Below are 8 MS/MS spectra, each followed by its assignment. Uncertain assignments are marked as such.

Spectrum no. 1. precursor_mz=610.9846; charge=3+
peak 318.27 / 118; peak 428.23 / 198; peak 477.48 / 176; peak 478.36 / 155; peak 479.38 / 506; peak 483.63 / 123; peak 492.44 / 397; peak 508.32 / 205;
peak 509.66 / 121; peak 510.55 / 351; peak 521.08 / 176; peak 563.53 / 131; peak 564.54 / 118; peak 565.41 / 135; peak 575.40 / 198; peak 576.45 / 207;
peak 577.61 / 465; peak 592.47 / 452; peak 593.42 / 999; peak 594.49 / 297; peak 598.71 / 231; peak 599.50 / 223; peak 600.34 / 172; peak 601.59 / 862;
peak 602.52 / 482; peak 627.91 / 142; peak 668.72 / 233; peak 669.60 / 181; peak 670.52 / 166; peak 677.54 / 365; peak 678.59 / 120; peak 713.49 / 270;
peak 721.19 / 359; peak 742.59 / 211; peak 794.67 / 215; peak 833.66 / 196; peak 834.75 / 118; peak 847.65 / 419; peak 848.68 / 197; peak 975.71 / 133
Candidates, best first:
- ERAEQQLQGLTVSNEK isolated at M+1 | very strong
Monoisotopic mass: 1828.9279 Da
Matched intensity: 36%
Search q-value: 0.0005
Residues the ladder does not order: E1-Q6, N14-K16
Labelled peaks:
peak 318.27 / 118 unassigned; peak 428.23 / 198 unassigned; peak 477.48 / 176 y4; peak 478.36 / 155 unassigned; peak 479.38 / 506 unassigned; peak 483.63 / 123 b8-H2O 2+; peak 492.44 / 397 b8 2+; peak 508.32 / 205 unassigned;
peak 509.66 / 121 unassigned; peak 510.55 / 351 unassigned; peak 521.08 / 176 b9 2+; peak 563.53 / 131 unassigned; peak 564.54 / 118 unassigned; peak 565.41 / 135 unassigned; peak 575.40 / 198 unassigned; peak 576.45 / 207 y5;
peak 577.61 / 465 b10 2+; peak 592.47 / 452 unassigned; peak 593.42 / 999 unassigned; peak 594.49 / 297 unassigned; peak 598.71 / 231 unassigned; peak 599.50 / 223 unassigned; peak 600.34 / 172 unassigned; peak 601.59 / 862 unassigned;
peak 602.52 / 482 unassigned; peak 627.91 / 142 b11 2+; peak 668.72 / 233 b12-H2O 2+; peak 669.60 / 181 unassigned; peak 670.52 / 166 unassigned; peak 677.54 / 365 y6; peak 678.59 / 120 y6 13C; peak 713.49 / 270 unassigned;
peak 721.19 / 359 b13 2+; peak 742.59 / 211 b6; peak 794.67 / 215 unassigned; peak 833.66 / 196 b15-H2O 2+; peak 834.75 / 118 unassigned; peak 847.65 / 419 y8; peak 848.68 / 197 y8 13C; peak 975.71 / 133 y9

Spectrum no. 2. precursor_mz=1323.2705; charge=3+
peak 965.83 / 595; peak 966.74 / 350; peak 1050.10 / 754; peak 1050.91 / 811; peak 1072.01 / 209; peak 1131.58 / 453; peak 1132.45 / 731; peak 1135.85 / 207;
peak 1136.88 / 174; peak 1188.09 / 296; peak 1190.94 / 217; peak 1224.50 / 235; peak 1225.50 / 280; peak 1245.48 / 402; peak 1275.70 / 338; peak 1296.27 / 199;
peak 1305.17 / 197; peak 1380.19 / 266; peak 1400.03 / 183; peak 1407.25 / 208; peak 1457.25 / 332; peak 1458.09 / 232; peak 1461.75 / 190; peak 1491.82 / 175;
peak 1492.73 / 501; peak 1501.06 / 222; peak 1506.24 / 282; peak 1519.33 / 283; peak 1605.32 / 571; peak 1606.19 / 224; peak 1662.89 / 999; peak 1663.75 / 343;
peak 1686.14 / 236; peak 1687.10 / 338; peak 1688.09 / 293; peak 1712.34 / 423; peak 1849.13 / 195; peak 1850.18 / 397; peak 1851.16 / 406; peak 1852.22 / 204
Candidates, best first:
- AYYM(ox)VDGDDYDSWEVLVNLSSHSNPQELQ(deam)FTLSK | very weak
- AYYM(ox)VDGDDYDSWEVLVNLSSHSN(deam)PQELQFTLSK | very weak
- AYYM(ox)VDGDDYDSWEVLVN(deam)LSSHSNPQELQFTLSK | very weak
Labelled peaks under the best match:
peak 965.83 / 595 y17 2+; peak 966.74 / 350 unassigned; peak 1050.10 / 754 unassigned; peak 1050.91 / 811 unassigned; peak 1072.01 / 209 y19 2+; peak 1131.58 / 453 unassigned; peak 1132.45 / 731 unassigned; peak 1135.85 / 207 unassigned;
peak 1136.88 / 174 unassigned; peak 1188.09 / 296 unassigned; peak 1190.94 / 217 y31 3+; peak 1224.50 / 235 unassigned; peak 1225.50 / 280 unassigned; peak 1245.48 / 402 y32 3+; peak 1275.70 / 338 unassigned; peak 1296.27 / 199 unassigned;
peak 1305.17 / 197 unassigned; peak 1380.19 / 266 y24 2+ or b24-H2O 2+; peak 1400.03 / 183 unassigned; peak 1407.25 / 208 unassigned; peak 1457.25 / 332 unassigned; peak 1458.09 / 232 unassigned; peak 1461.75 / 190 y25 2+; peak 1491.82 / 175 unassigned;
peak 1492.73 / 501 b26-H2O 2+; peak 1501.06 / 222 unassigned; peak 1506.24 / 282 unassigned; peak 1519.33 / 283 y26 2+; peak 1605.32 / 571 y28 2+; peak 1606.19 / 224 unassigned; peak 1662.89 / 999 y29 2+; peak 1663.75 / 343 unassigned;
peak 1686.14 / 236 unassigned; peak 1687.10 / 338 b29 2+; peak 1688.09 / 293 unassigned; peak 1712.34 / 423 y30 2+; peak 1849.13 / 195 unassigned; peak 1850.18 / 397 unassigned; peak 1851.16 / 406 unassigned; peak 1852.22 / 204 unassigned

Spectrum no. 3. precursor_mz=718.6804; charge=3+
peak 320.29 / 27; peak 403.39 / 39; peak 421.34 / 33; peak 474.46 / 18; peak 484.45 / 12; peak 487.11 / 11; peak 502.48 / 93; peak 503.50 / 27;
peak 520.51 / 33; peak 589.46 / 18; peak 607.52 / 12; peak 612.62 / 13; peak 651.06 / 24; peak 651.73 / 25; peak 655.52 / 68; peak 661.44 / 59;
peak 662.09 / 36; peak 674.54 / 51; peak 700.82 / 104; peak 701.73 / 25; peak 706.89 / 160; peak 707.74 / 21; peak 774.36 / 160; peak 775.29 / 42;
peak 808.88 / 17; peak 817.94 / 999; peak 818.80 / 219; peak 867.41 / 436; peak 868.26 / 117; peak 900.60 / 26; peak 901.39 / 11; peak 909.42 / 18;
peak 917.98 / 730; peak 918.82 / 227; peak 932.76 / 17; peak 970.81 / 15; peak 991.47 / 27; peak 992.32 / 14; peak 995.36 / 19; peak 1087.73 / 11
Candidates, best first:
- DGFTVSFVN(deam)VDSLHDEMIK | strong
Monoisotopic mass: 2152.9987 Da
Mass error: +9.6 ppm
Matched intensity: 66%
Residues the ladder does not order: D1-F3, V5-S6, N9-V10, D11-K19
Labelled peaks:
peak 320.29 / 27 b3; peak 403.39 / 39 b4-H2O; peak 421.34 / 33 b4; peak 474.46 / 18 unassigned; peak 484.45 / 12 unassigned; peak 487.11 / 11 unassigned; peak 502.48 / 93 b5-H2O or y4-H2O; peak 503.50 / 27 unassigned;
peak 520.51 / 33 unassigned; peak 589.46 / 18 unassigned; peak 607.52 / 12 unassigned; peak 612.62 / 13 unassigned; peak 651.06 / 24 unassigned; peak 651.73 / 25 y11 2+; peak 655.52 / 68 unassigned; peak 661.44 / 59 unassigned;
peak 662.09 / 36 unassigned; peak 674.54 / 51 unassigned; peak 700.82 / 104 y12 2+; peak 701.73 / 25 unassigned; peak 706.89 / 160 unassigned; peak 707.74 / 21 unassigned; peak 774.36 / 160 y13 2+; peak 775.29 / 42 unassigned;
peak 808.88 / 17 unassigned; peak 817.94 / 999 b15 2+ or y14 2+; peak 818.80 / 219 unassigned; peak 867.41 / 436 y15 2+; peak 868.26 / 117 unassigned; peak 900.60 / 26 unassigned; peak 901.39 / 11 unassigned; peak 909.42 / 18 unassigned;
peak 917.98 / 730 y16 2+; peak 918.82 / 227 unassigned; peak 932.76 / 17 unassigned; peak 970.81 / 15 unassigned; peak 991.47 / 27 unassigned; peak 992.32 / 14 unassigned; peak 995.36 / 19 unassigned; peak 1087.73 / 11 y9

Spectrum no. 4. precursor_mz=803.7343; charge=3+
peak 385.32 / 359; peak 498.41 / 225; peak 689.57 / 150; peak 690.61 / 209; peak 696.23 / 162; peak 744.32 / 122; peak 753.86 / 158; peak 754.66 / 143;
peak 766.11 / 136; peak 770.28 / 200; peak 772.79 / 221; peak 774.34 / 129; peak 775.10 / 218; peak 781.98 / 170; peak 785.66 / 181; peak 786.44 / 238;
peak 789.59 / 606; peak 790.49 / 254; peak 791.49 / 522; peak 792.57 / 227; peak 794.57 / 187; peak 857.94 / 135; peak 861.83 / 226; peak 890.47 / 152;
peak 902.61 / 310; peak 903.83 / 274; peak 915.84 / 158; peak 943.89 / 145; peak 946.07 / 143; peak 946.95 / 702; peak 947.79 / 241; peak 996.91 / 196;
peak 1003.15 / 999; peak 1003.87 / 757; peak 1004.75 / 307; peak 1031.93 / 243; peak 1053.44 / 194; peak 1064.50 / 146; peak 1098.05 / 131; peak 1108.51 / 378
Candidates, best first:
- LAINDYPYAADGLEIWDAIER isolated at M+1 | weak
Labelled peaks:
peak 385.32 / 359 unassigned; peak 498.41 / 225 unassigned; peak 689.57 / 150 b13 2+; peak 690.61 / 209 b6; peak 696.23 / 162 unassigned; peak 744.32 / 122 unassigned; peak 753.86 / 158 unassigned; peak 754.66 / 143 unassigned;
peak 766.11 / 136 unassigned; peak 770.28 / 200 unassigned; peak 772.79 / 221 unassigned; peak 774.34 / 129 unassigned; peak 775.10 / 218 unassigned; peak 781.98 / 170 unassigned; peak 785.66 / 181 unassigned; peak 786.44 / 238 unassigned;
peak 789.59 / 606 y6; peak 790.49 / 254 y6 13C; peak 791.49 / 522 unassigned; peak 792.57 / 227 unassigned; peak 794.57 / 187 unassigned; peak 857.94 / 135 unassigned; peak 861.83 / 226 unassigned; peak 890.47 / 152 unassigned;
peak 902.61 / 310 y7; peak 903.83 / 274 unassigned; peak 915.84 / 158 unassigned; peak 943.89 / 145 unassigned; peak 946.07 / 143 unassigned; peak 946.95 / 702 unassigned; peak 947.79 / 241 unassigned; peak 996.91 / 196 b18 2+;
peak 1003.15 / 999 unassigned; peak 1003.87 / 757 unassigned; peak 1004.75 / 307 unassigned; peak 1031.93 / 243 y8; peak 1053.44 / 194 b19 2+; peak 1064.50 / 146 unassigned; peak 1098.05 / 131 unassigned; peak 1108.51 / 378 unassigned

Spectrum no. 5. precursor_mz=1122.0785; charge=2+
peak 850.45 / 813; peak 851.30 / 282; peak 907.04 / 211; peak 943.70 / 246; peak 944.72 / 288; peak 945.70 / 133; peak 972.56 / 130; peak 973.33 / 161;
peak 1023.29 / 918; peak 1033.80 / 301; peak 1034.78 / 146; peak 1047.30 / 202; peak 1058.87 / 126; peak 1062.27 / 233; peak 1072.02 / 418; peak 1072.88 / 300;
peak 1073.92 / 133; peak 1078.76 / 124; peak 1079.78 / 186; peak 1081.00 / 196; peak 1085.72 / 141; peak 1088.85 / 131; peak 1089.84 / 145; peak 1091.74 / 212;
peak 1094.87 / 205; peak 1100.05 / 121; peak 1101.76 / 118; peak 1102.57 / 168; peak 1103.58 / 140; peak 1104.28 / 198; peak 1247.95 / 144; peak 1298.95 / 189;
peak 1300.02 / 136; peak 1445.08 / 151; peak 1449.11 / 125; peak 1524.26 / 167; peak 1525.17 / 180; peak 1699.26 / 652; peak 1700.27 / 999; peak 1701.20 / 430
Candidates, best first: no peptide assigned

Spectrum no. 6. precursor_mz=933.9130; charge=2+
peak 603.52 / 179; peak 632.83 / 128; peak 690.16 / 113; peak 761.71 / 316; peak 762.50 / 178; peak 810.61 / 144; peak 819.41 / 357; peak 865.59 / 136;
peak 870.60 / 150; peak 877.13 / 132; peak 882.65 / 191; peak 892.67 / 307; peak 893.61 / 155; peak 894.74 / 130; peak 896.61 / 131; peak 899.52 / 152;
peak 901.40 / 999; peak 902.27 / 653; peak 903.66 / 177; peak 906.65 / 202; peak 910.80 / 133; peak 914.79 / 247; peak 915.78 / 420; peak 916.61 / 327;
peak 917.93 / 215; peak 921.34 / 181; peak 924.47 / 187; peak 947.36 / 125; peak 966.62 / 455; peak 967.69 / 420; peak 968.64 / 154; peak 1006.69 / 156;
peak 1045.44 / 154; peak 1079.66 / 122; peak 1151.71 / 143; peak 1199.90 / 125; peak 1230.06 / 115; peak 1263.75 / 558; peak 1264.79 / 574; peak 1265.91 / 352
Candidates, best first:
- IDDGSNPSITM(ox)DQYHR isolated at M+2 | weak
- IDDGSN(deam)PSITM(ox)DQYHR isolated at M+1 | very weak
- IDDGSNPSITM(ox)DQ(deam)YHR isolated at M+1 | very weak
Labelled peaks under the best match:
peak 603.52 / 179 y4; peak 632.83 / 128 unassigned; peak 690.16 / 113 unassigned; peak 761.71 / 316 y13 2+; peak 762.50 / 178 unassigned; peak 810.61 / 144 unassigned; peak 819.41 / 357 unassigned; peak 865.59 / 136 y6;
peak 870.60 / 150 unassigned; peak 877.13 / 132 unassigned; peak 882.65 / 191 b9-NH3; peak 892.67 / 307 unassigned; peak 893.61 / 155 unassigned; peak 894.74 / 130 unassigned; peak 896.61 / 131 unassigned; peak 899.52 / 152 b9;
peak 901.40 / 999 unassigned; peak 902.27 / 653 unassigned; peak 903.66 / 177 unassigned; peak 906.65 / 202 unassigned; peak 910.80 / 133 unassigned; peak 914.79 / 247 unassigned; peak 915.78 / 420 unassigned; peak 916.61 / 327 unassigned;
peak 917.93 / 215 unassigned; peak 921.34 / 181 unassigned; peak 924.47 / 187 unassigned; peak 947.36 / 125 unassigned; peak 966.62 / 455 y7; peak 967.69 / 420 unassigned; peak 968.64 / 154 unassigned; peak 1006.69 / 156 unassigned;
peak 1045.44 / 154 unassigned; peak 1079.66 / 122 y8; peak 1151.71 / 143 unassigned; peak 1199.90 / 125 unassigned; peak 1230.06 / 115 unassigned; peak 1263.75 / 558 y10; peak 1264.79 / 574 unassigned; peak 1265.91 / 352 unassigned

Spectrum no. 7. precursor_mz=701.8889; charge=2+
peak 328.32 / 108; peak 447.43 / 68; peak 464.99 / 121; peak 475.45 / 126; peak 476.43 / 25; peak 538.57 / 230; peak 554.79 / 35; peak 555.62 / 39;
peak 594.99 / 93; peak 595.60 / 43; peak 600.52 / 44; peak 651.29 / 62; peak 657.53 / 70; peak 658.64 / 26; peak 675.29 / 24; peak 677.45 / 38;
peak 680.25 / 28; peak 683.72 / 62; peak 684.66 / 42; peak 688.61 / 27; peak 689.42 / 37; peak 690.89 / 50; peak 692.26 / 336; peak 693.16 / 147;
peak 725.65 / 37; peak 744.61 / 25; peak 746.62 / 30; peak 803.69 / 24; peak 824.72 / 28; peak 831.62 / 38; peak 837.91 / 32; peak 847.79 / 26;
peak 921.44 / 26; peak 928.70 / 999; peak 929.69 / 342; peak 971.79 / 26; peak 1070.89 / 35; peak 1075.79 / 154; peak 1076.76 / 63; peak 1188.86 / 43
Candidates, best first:
- TLLFPSSGPGLTGR | very strong
Monoisotopic mass: 1401.7616 Da
Mass error: +1.2 ppm
Matched intensity: 70%
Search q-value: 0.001
Residues the ladder does not order: T1-L2, P9-L11, T12-R14
Labelled peaks:
peak 328.32 / 108 b3; peak 447.43 / 68 a4; peak 464.99 / 121 y10 2+; peak 475.45 / 126 b4; peak 476.43 / 25 b4 13C; peak 538.57 / 230 y11 2+; peak 554.79 / 35 unassigned; peak 555.62 / 39 unassigned;
peak 594.99 / 93 y12 2+; peak 595.60 / 43 unassigned; peak 600.52 / 44 y6; peak 651.29 / 62 unassigned; peak 657.53 / 70 y7; peak 658.64 / 26 y7 13C; peak 675.29 / 24 unassigned; peak 677.45 / 38 unassigned;
peak 680.25 / 28 unassigned; peak 683.72 / 62 unassigned; peak 684.66 / 42 unassigned; peak 688.61 / 27 unassigned; peak 689.42 / 37 unassigned; peak 690.89 / 50 unassigned; peak 692.26 / 336 unassigned; peak 693.16 / 147 unassigned;
peak 725.65 / 37 unassigned; peak 744.61 / 25 y8; peak 746.62 / 30 b7; peak 803.69 / 24 b8; peak 824.72 / 28 unassigned; peak 831.62 / 38 y9; peak 837.91 / 32 unassigned; peak 847.79 / 26 unassigned;
peak 921.44 / 26 unassigned; peak 928.70 / 999 y10; peak 929.69 / 342 y10 13C; peak 971.79 / 26 unassigned; peak 1070.89 / 35 b11; peak 1075.79 / 154 y11; peak 1076.76 / 63 y11 13C; peak 1188.86 / 43 y12

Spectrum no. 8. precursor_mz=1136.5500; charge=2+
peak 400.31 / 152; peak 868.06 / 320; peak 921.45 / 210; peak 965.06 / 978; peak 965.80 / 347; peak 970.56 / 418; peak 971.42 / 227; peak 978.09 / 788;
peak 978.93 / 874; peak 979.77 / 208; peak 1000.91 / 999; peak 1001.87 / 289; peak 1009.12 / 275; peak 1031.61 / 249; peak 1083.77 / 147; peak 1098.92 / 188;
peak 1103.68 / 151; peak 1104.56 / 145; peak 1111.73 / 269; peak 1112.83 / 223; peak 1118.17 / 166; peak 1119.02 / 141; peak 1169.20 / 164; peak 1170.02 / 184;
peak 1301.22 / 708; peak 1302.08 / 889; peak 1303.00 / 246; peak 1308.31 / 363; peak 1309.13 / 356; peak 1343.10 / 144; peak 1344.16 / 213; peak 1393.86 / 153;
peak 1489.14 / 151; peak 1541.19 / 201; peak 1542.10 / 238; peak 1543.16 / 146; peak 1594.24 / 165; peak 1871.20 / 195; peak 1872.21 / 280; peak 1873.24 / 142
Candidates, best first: not identified

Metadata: organism=Selaginella moellendorffii. The protein sample was treated with trypsin for digestion. Analysis was carried out on Orbitrap Fusion Lumos. The fragment scans are low resolution (about ±0.5 m/z).